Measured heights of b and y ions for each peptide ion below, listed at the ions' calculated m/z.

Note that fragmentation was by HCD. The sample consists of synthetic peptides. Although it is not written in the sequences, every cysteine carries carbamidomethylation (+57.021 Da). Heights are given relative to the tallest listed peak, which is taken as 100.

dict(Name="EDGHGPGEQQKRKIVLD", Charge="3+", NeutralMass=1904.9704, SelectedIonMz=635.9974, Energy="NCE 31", mz_values=[134.045,245.077,247.129,302.098,346.197,439.157,496.179,564.348,657.380,705.907,724.355,734.418,779.295,780.898,802.947,830.432,831.458,871.572,886.974,907.354,999.631], intensity_values=[2,2,27,2,2,21,14,7,3,46,2,100,4,6,5,21,9,3,3,2,2], ann=["y1","b2","y2","b3","y3","b4","b5","y9++","y11++","y12++","b13++","y13++","b8","b14++","y14++","b15++","y15++","y7","b16++","b9","y8"])

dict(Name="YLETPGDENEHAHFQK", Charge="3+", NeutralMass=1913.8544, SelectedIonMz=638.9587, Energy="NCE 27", mz_values=[147.113,275.171,277.155,406.197,422.240,507.245,559.299,570.265,627.779,630.336,656.289,704.816,747.318,755.339,767.395,819.861,820.852,876.403,1010.480,1139.523,1408.624], intensity_values=[2,3,29,8,4,5,3,2,1,3,5,100,3,31,2,39,16,8,1,1,2], ann=["y1","y2","b2","b3","y3","b4","y4","y9++","y10++","y5","y11++","y12++","b13++","y13++","y6","y14++","b14++","y15++","y8","y9","y12"])

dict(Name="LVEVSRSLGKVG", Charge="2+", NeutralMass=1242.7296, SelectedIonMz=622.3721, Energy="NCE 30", mz_values=[175.108,213.160,342.202,360.224,451.775,516.296,535.322,565.830,584.856,684.404,803.473,884.520,902.542,941.541,1031.584,1069.636], intensity_values=[13,59,28,9,5,24,22,19,100,7,26,22,16,17,62,25], ann=["y2","b2","b3","y4","y9++","y10++","b10++","y11++","b11++","b6","y8","b8","y9","b9","y10","b10"])

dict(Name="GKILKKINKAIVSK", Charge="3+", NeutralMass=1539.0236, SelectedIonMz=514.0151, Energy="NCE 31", mz_values=[147.113,186.124,234.145,299.208,333.213,391.287,412.292,436.782,446.297,448.308,500.829,512.355,517.334,547.874,564.877,604.416,621.419,645.429,653.950,677.961,697.466,759.472,872.556,1000.651], intensity_values=[39,61,26,23,10,6,6,6,6,3,6,10,16,13,23,3,74,6,19,100,13,13,10,6], ann=["y1","b2","y2","b3","y3","b7++","b4","y8++","y4","b8++","y9++","b9++","y5","b10++","y10++","b11++","y11++","y6","b12++","y12++","b13++","y7","y8","y9"])

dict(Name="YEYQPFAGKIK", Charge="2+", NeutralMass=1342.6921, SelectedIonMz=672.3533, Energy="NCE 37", mz_values=[147.113,260.197,293.113,380.739,388.292,445.313,456.177,516.350,663.419,760.472,888.530,1051.594,1180.636], intensity_values=[9,10,100,5,6,23,9,22,12,92,2,10,2], ann=["y1","y2","b2","y7++","y3","y4","b3","y5","y6","y7","y8","y9","y10"])

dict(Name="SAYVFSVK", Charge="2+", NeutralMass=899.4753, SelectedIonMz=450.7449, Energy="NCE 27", mz_values=[147.113,159.076,246.181,322.140,333.213,371.710,480.282,579.350,742.413,813.451], intensity_values=[17,30,6,13,7,9,48,40,100,6], ann=["y1","b2","y2","b3","y3","y6++","y4","y5","y6","y7"])

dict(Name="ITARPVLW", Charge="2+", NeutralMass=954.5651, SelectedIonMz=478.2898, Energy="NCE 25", mz_values=[205.097,215.139,318.181,319.703,376.245,442.277,514.302,638.398,670.404,741.441,751.482,842.488], intensity_values=[65,17,19,5,8,7,4,39,3,48,100,37], ann=["y1","b2","y2","b6++","b7++","b4","y4","b6","y5","y6","b7","y7"])

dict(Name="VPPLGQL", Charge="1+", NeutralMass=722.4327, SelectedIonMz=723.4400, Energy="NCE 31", mz_values=[197.128,294.181,407.265,464.287,527.319,592.345,624.372], intensity_values=[18,6,5,8,15,8,100], ann=["b2","b3","b4","b5","y5","b6","y6"])

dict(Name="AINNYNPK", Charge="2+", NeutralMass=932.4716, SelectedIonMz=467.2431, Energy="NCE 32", mz_values=[147.113,185.128,244.166,299.171,358.208,431.725,521.272,635.315,749.358,862.442], intensity_values=[9,28,45,3,22,1,16,19,100,2], ann=["y1","b2","y2","b3","y3","y7++","y4","y5","y6","y7"])

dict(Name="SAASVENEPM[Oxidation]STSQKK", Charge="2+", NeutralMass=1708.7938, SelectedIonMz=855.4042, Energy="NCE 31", mz_values=[147.113,159.076,230.114,275.208,317.146,403.266,416.214,461.737,490.298,545.257,583.280,591.346,647.801,659.299,678.378,697.335,740.851,776.370,788.342,811.888,922.466,1051.509,1165.552,1294.594,1393.663,1480.695], intensity_values=[9,28,27,11,33,3,10,2,20,9,2,8,12,3,11,13,26,35,24,5,100,18,43,51,10,7], ann=["y1","b2","b3","y2","b4","y3","b5","y8++","y4","b6","y10++","y5","y11++","b7","y6","y12++","y13++","y14++","b8","y15++","y8","y9","y10","y11","y12","y13"])

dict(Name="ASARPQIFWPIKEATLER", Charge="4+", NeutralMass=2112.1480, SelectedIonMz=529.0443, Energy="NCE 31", mz_values=[159.076,175.119,193.611,230.114,304.162,306.167,352.873,362.709,386.215,417.246,423.738,436.243,480.280,518.293,528.806,576.654,589.330,611.326,621.846,628.688,647.019,652.367,681.378,695.380,718.373,724.410,751.922,846.468,864.478,871.478,959.552,1056.605,1242.684], intensity_values=[12,13,1,5,3,12,4,5,3,6,19,5,6,8,100,1,17,22,25,4,2,49,59,6,34,19,2,33,3,17,10,20,1], ann=["b2","y1","b4++","b3","y2","b6++","y9+++","b7++","b4","y3","y7++","b8++","y8++","y4","y9++","y14+++","y5","b6","y10++","y15+++","b17+++","y16+++","y17+++","y11++","y6","b7","y12++","y7","y14++","b8","y8","y9","y10"])

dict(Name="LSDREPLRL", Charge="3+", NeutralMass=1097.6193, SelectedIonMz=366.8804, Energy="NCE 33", mz_values=[132.102,249.674,288.203,392.245,401.287,449.759,472.251,484.270,493.275,498.340,627.382,698.347], intensity_values=[9,1,4,24,3,10,1,5,100,28,10,11], ann=["y1","y4++","y2","y6++","y3","y7++","b4","b8++","y8++","y4","y5","b6"])